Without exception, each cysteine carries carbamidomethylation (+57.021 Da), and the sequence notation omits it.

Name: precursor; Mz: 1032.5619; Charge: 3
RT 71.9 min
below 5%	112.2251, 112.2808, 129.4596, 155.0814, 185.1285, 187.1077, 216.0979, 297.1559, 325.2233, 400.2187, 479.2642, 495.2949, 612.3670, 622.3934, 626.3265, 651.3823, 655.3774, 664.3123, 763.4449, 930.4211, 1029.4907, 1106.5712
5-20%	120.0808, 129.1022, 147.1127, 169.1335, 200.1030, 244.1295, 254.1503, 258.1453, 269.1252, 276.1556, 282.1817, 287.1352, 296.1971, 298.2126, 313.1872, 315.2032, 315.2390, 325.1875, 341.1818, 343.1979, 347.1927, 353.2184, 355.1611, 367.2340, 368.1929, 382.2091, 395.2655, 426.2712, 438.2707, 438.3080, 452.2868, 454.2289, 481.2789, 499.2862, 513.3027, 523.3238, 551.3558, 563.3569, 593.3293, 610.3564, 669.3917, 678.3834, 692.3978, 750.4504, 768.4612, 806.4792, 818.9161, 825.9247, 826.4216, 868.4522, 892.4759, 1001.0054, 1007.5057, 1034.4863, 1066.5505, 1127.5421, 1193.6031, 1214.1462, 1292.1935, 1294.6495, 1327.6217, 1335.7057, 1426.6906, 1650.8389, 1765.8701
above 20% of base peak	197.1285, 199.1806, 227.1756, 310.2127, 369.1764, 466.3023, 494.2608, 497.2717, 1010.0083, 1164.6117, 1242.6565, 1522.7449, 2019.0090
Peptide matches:
1. LLAQSVGVPVIPGVDKPMTSVDEAVVFAEK [99%]
Modifications: none | Calculated mass: 3094.6624 Da | Cleavages seen: 23 of 29 | Neutral mass: 3094.664 Da
Matched peaks: {"147.11": "y1 +K", "276.16": "y2 +E", "347.19": "y3 +A", "494.26": "y4 +F", "593.33": "y5 +V", "692.40": "y6 +V", "892.48": "y8 +EA", "1007.51": "y9 +D", "1106.57": "y10 +V", "1193.60": "y11 +S", "1294.65": "y12 +T", "1522.74": "y14 +PM", "1650.84": "y15 +K", "825.92": "y15 2+", "1765.87": "y16 +D", "2019.01": "y19 +PGV", "1010.01": "y19 2+", "1066.55": "y20 2+ +I", "1164.61": "y22 2+ +PV", "1214.15": "y23 2+ +V", "1242.66": "y24 2+ +G", "1292.19": "y25 2+ +V", "1335.71": "y26 2+ +S", "227.18": "b2 +LL", "298.21": "b3 +A", "426.27": "b4 +Q", "513.30": "b5 +S", "612.37": "b6 +V", "669.39": "b7 +G", "768.46": "b8 +V", "129.10": "y1-H2O", "258.15": "y2-H2O", "1001.01": "y19-H2O 2+", "495.29": "b5-H2O", "651.38": "b7-H2O", "750.45": "b8-H2O", "199.18": "a2", "155.08": "internal PG", "169.13": "internal VP-CO", "185.13": "internal LA", "187.11": "internal SV", "197.13": "internal VP", "200.10": "internal AQ", "216.10": "internal QS", "244.13": "internal DK", "254.15": "internal GVP", "269.13": "internal AQS-H2O", "287.14": "internal AQS", "296.20": "internal VPV", "310.21": "internal PVI", "313.19": "internal LAQ", "341.18": "internal DKP", "343.20": "internal VDK", "353.22": "internal VGVP", "367.23": "internal VIPG", "369.18": "internal PGVD", "400.22": "internal LAQS", "497.27": "internal PGVDK", "563.36": "internal PVIPGV", "120.08": "imm(F)", "826.42": "y15 2+ isotope"}

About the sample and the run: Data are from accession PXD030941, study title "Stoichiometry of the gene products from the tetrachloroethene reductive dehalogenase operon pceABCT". The sample is from Dehalobacter restrictus. The peptides result from digestion with trypsin. Instrument: Orbitrap Exploris 480, HCD.